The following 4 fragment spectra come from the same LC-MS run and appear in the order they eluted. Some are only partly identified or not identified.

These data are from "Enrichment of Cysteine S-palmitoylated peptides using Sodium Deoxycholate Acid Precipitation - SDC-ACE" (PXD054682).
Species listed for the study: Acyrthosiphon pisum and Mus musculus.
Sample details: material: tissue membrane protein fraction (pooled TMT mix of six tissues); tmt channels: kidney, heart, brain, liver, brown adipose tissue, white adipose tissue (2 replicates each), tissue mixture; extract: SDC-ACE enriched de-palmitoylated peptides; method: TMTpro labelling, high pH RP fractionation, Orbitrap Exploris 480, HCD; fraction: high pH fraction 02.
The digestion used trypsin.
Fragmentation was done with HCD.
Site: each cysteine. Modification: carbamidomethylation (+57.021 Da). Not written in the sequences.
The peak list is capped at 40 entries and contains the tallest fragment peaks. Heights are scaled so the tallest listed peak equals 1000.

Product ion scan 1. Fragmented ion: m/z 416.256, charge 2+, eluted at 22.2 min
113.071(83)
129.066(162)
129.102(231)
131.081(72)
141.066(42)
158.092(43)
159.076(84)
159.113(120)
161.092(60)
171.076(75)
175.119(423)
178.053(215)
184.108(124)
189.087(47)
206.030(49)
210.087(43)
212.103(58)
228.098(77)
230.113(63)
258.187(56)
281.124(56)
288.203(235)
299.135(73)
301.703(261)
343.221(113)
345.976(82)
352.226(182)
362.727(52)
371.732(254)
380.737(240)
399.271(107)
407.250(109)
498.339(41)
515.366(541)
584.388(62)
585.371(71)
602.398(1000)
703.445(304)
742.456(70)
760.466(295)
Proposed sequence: AGTSVKLR - good, 95%
Protein match: Titin (Ttn, A2ASS6) | Neutral mass: 830.497 Da
Peaks accounted for:
129.066 → b2
131.081 → internal GT-CO
141.066 → internal GT-H2O
158.092 → y1-NH3
159.076 → internal GT
161.092 → internal TS-CO
171.076 → internal TS-H2O
175.119 → y1
189.087 → internal TS
212.103 → b3-H2O
230.113 → b3
258.187 → y4²⁺
288.203 → y2
299.135 → b4-H2O
301.703 → y5²⁺
343.221 → y6-H2O²⁺
352.226 → y6²⁺
371.732 → y7-H2O²⁺
380.737 → y7²⁺
399.271 → y3-NH3
407.250 → p-H2O²⁺
498.339 → y4-NH3
515.366 → y4
584.388 → y5-H2O
585.371 → y5-NH3
602.398 → y5
703.445 → y6
742.456 → y7-H2O
760.466 → y7

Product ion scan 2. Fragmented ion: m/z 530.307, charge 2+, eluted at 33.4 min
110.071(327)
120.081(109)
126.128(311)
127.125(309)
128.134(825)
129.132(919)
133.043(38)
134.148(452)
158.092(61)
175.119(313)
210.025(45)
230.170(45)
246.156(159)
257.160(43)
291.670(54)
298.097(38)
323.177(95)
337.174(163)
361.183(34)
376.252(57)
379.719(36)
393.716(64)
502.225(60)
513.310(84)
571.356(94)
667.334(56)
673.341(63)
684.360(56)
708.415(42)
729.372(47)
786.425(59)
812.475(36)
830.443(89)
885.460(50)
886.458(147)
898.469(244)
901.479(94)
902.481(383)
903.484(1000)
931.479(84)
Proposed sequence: no confident match
Neutral mass: 1058.599 Da

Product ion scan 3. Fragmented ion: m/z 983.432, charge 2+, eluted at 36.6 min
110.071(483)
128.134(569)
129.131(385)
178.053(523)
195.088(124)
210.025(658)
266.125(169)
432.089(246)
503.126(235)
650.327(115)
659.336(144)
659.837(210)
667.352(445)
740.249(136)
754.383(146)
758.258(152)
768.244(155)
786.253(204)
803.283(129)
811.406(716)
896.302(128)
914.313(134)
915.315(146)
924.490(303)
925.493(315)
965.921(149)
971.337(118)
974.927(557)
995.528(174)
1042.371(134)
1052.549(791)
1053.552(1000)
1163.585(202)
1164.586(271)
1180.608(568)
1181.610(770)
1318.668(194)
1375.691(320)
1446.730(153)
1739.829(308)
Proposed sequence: not identified
Neutral mass: 1964.849 Da

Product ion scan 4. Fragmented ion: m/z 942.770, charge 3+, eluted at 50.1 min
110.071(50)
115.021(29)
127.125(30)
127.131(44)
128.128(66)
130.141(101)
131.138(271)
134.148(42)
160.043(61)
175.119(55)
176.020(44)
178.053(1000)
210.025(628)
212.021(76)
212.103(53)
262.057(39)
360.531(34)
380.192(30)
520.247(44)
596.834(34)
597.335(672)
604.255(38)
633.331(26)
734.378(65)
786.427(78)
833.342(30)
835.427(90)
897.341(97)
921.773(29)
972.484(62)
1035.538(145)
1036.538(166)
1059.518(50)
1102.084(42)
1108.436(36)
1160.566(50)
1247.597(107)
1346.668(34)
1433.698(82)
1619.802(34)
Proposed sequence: no confident match
Neutral mass: 2825.288 Da